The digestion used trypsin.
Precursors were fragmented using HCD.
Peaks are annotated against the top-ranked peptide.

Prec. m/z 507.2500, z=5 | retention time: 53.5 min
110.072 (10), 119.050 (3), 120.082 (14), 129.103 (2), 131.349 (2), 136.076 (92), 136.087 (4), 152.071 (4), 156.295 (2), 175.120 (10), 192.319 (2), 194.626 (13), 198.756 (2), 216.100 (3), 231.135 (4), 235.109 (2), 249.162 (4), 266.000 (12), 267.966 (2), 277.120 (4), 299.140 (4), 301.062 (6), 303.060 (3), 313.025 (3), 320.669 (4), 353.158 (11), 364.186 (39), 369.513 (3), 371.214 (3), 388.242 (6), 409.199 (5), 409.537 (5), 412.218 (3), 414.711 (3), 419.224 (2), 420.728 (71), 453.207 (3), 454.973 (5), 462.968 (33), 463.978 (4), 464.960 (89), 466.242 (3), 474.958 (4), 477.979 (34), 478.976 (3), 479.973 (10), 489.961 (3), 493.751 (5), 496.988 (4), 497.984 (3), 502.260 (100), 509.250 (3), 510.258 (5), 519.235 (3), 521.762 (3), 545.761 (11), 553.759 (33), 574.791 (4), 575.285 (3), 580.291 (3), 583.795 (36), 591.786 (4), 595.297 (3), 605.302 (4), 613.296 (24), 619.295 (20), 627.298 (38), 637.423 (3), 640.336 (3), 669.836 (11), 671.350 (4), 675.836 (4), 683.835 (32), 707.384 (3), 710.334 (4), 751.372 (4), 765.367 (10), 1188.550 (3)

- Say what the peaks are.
  110.072 (immonium H); 120.082 (immonium F); 136.076 (immonium Y); 175.120 (y(1)); 194.626 (y(3)^2+); 216.100 (b(2)); 320.669 (y(5)^2+); 353.158 (b(3)); 364.186 (y(6)^2+); 371.214 (y(3)-NH3); 388.242 (y(3)); 412.218 (y(7)-NH3^2+); 420.728 (y(7)^2+); 466.242 (b(4)); 493.751 (y(8)-NH3^2+); 502.260 (y(8)^2+); 553.759 (b(9)^2+); 574.791 (y(9)-H2O^2+); 583.795 (y(9)^2+); 627.298 (b(10)^2+); 640.336 (y(5)); 683.835 (b(11)^2+); 707.384 (b(6)); 710.334 (y(6)-NH3); 765.367 (b(12)^2+)

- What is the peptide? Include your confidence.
  SQHILQHM[Oxidation]DFLYYLSHDGRR
Match probability: 0.90

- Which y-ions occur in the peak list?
  y1, y3, y5, y6, y7, y8 and y9.